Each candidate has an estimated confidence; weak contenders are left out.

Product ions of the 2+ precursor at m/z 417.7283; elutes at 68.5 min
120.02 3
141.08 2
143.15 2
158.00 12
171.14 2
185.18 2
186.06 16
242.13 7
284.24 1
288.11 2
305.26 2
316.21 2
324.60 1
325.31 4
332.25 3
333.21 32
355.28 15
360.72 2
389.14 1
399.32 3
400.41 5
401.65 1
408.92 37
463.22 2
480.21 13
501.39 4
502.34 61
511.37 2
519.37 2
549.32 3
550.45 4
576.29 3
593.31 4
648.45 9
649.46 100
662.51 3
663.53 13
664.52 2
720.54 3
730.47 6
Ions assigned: 120.02 -> Imm-F | 158.00 -> a2 | 185.18 -> y1 | 186.06 -> b2 | 242.13 -> y2 | 305.26 -> a3 | 316.21 -> b3-NH3 | 325.31 -> y5++ | 333.21 -> b3 | 355.28 -> y3 | 360.72 -> y6++ | 408.92 -> prec-H2O++ | 480.21 -> b4 | 502.34 -> y4 | 576.29 -> b5-NH3 | 593.31 -> b5 | 649.46 -> y5 | 720.54 -> y6
Top candidate: NAFFIGR(+10.01)
Probability: 99%
Modifications: a heavy SILAC label on R7; Molecular formula: C33[13C]6H57N7[15N]4O9; Calculated mass: 833.4423 Da; Intensity explained: 81%; Backbone bonds with an ion: 6 of 6; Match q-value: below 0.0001; Neutral mass: 833.442 Da; Order not shown by the fragments: none

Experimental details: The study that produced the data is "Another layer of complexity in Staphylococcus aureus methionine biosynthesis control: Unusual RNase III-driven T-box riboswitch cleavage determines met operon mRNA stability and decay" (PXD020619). Biological source: Staphylococcus aureus subsp. aureus str. Newman. Peptides were generated by digestion with trypsin. Peptide fragmentation: CID. Fragment tolerance: 0.5 m/z.